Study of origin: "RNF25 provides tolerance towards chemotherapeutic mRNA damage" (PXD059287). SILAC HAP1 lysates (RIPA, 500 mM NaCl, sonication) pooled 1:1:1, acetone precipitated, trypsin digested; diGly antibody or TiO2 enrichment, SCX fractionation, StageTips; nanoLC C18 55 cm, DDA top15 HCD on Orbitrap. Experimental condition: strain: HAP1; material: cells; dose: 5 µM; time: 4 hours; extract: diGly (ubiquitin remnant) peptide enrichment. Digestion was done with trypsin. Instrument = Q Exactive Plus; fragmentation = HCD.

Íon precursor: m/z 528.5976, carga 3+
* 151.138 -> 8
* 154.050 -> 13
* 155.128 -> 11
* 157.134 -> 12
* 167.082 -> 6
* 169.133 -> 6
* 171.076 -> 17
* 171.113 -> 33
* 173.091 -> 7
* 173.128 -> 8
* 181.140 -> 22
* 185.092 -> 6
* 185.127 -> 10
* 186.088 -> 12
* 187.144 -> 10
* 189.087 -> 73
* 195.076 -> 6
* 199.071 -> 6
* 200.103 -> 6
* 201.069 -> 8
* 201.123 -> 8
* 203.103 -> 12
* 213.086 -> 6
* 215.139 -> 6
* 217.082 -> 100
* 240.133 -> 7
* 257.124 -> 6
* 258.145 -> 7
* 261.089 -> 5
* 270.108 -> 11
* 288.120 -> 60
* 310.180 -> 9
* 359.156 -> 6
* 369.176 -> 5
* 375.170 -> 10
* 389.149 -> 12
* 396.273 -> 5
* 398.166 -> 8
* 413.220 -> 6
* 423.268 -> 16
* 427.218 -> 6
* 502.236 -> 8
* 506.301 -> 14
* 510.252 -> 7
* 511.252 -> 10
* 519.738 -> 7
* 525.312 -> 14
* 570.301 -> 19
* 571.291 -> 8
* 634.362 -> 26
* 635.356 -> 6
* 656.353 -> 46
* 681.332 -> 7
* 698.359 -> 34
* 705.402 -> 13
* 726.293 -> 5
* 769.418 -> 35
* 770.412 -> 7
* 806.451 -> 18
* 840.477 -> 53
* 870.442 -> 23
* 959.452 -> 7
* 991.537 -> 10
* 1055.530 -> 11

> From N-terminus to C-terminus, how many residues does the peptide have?
A total of 15 residues.

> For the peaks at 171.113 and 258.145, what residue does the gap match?
The peaks are 87.032 apart, matching serine (S) with residue mass 87.032.

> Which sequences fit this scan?
GLSEAAGQTAQM(ox)LER(+6)
Probability correct: 99%

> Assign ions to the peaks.
171.11: b2 | 181.14: y1 | 200.10: int(AAG) | 240.13: b3-H2O | 257.12: int(AGQ) | 258.15: b3 | 270.11: int(SEA-H2O) | 288.12: int(SEA) | 310.18: y2 | 359.16: int(SEAA) | 369.18: b4-H2O | 423.27: y3 | 427.22: y7-NH3^2+ | 506.30: y4-CH4SO | 511.25: b6-H2O | 570.30: y4 | 634.36: y5-CH4SO | 681.33: y5-NH3 | 698.36: y5 | 705.40: y6-CH4SO | 806.45: y7-CH4SO | 870.44: y7 | 1055.53: y9

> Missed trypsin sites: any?
There are none.

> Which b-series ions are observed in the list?
b2 and b3.

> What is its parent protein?
Chromosome-associated kinesin KIF4A (KIF4A, O95239), residues 405 to 419.

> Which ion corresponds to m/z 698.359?
At m/z 698.359: y5, corresponding to the last 5 residues (QMLER), charge 1+.